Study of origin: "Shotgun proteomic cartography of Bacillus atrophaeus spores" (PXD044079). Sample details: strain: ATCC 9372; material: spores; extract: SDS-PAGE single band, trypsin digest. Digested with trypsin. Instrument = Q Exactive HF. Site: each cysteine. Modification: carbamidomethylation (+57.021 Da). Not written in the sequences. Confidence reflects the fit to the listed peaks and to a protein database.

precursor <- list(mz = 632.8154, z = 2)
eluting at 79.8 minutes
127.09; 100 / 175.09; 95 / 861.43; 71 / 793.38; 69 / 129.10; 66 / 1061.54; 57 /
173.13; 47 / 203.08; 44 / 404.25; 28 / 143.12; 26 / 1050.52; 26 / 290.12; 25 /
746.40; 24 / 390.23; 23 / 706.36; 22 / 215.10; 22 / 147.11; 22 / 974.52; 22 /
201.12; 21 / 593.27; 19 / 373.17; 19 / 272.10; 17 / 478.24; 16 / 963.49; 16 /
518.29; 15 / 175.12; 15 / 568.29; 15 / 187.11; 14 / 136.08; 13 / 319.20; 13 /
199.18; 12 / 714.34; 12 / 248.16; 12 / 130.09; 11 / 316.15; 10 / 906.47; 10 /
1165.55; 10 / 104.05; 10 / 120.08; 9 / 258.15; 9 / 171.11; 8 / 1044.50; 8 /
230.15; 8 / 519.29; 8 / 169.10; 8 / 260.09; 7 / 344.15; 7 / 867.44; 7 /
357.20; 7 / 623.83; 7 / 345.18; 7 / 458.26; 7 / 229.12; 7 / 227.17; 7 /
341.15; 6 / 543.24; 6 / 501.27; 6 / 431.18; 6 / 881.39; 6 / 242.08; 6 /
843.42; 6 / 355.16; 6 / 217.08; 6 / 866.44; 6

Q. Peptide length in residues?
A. Residue count: 12.

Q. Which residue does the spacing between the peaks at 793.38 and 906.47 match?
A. The step is 113.09; leucine or isoleucine (L/I) has residue mass 113.08 and matches it.

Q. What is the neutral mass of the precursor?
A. It is 1263.616 Da, since (m/z − 1.00728) × 2 gives that value.

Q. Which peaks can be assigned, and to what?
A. 175.12 (y1), 478.24 (y4), 593.27 (y5), 706.36 (y6), 793.38 (y7), 906.47 (y8), 963.49 (y9), 1050.52 (y10), 1165.55 (y11), 215.10 (b2), 341.15 (b4-H2O), 187.11 (a2), 242.08 (internal DSG-H2O), 258.15 (internal SGL), 260.09 (internal DSG), 316.15 (internal SLD), 345.18 (internal SGLS), 373.17 (internal DSGL), 104.05 (Imm-M)

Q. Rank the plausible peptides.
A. VDSGLSLDMATR
Confidence in the match: high
Also possible: nothing close
Looks chimeric with: AMSLDDLQAATK (2+), giving 147.11 (y1), 203.08 (b2), 248.16 (y2), 290.12 (b3), 319.20 (y3), 390.23 (y4), 518.29 (y5), 746.40 (y7), 861.43 (y8), 974.52 (y9), 1061.54 (y10)